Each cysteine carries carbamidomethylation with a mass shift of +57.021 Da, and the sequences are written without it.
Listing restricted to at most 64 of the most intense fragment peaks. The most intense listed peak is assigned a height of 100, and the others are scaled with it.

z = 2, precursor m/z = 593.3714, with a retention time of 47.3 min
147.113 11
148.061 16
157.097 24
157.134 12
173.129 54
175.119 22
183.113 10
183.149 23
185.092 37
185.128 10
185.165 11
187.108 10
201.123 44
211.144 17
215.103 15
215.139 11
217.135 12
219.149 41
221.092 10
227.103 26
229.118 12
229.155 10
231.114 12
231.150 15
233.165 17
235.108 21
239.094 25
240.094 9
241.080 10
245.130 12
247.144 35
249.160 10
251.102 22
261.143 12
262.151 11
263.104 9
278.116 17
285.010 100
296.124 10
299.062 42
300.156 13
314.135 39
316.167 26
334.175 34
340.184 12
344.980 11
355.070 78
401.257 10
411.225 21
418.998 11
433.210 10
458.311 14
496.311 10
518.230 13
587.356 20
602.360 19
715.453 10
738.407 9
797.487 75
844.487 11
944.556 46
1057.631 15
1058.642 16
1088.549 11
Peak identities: y1 +R = 175.12, y4 +AIV = 458.31, y5 +E = 587.36, y7 +PI = 797.49, y8 +F = 944.56, y9 +I = 1057.63, y9 iso1 = 1058.64
Matches: {"KIFPIEAIVR": "probable"}
Molecular formula: C57H96N14O13 | Precursor error: +0.1 ppm | Matched intensity: 15% | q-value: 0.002 | Protein: Phosphoribosylaminoimidazole-succinocarboxamide synthase (MMYC01_200853, A0A175WG07) | Location: 114-123 | Cleavage: one end was not made by the enzyme | Order taken from the database: P4-I5, A7-V9

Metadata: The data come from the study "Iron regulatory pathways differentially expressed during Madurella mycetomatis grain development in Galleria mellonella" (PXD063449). Taxonomy: Madurella mycetomatis. Conditions of this sample: strain: MM55; material: mycelia; treatment: iron limitation; time: 7 days; medium: iron-deplete yeast nitrogen base with glucose and glutamine, pH 6.5; extract: SDS lysate, FASP tryptic digest. The sample was digested using trypsin. The peptide ions were fragmented by HCD; the mass spectrometer was Q Exactive.